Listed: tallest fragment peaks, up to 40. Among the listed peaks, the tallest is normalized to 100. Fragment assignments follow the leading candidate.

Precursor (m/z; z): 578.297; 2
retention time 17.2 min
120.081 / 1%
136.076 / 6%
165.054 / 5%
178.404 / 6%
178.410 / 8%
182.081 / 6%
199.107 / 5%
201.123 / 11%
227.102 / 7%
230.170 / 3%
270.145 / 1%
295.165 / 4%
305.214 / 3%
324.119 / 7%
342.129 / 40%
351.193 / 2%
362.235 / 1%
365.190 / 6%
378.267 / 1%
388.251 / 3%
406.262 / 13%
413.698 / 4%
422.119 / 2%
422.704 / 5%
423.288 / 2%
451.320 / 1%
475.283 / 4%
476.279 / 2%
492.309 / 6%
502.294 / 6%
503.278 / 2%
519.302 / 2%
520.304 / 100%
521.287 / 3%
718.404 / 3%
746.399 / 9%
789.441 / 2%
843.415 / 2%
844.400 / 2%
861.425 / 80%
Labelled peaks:
  136.08 immonium Y
  182.08 y1
  199.11 PE-CO internal
  227.10 PE internal
  295.17 y2
  305.21 tag ion
  324.12 PED-H2O internal
  342.13 PED internal
  378.27 a1
  406.26 b1
  492.31 a2
  502.29 b2-H2O
  503.28 b2-NH3
  520.30 b2
  718.40 a4
  746.40 b4
  843.42 b5-H2O
  844.40 b5-NH3
  861.43 b5
Assignment: [TMTpro]-TNPEDIY (prob. 98%)
Explained intensity: 80%
Cleavages seen: 5 of 6
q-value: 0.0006
From protein: CD44 antigen (CD44, P16070)
Species: Homo sapiens
Measured neutral mass: 1154.579 Da
Cleavage: one end was not made by the enzyme

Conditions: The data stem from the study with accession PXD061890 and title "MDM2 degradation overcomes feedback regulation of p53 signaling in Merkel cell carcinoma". Source organism: Homo sapiens. The study tests whether degrading MDM2 (KTX-049, KT-253) activates p53 more potently than inhibiting it (DS-3032) in Merkel cell carcinoma. In this dataset, virus-positive MCC cell lines MKL-1 and WaGa were treated in triplicate with DMSO, KTX-049 or DS-3032 for 1 or 24 h. Their proteomes were profiled by TMT multiplexing, with each run being one fraction of a cell-line plex. Protease for the digest: trypsin. The mass spectrometer used was Orbitrap Fusion Lumos, with HCD as the fragmentation method.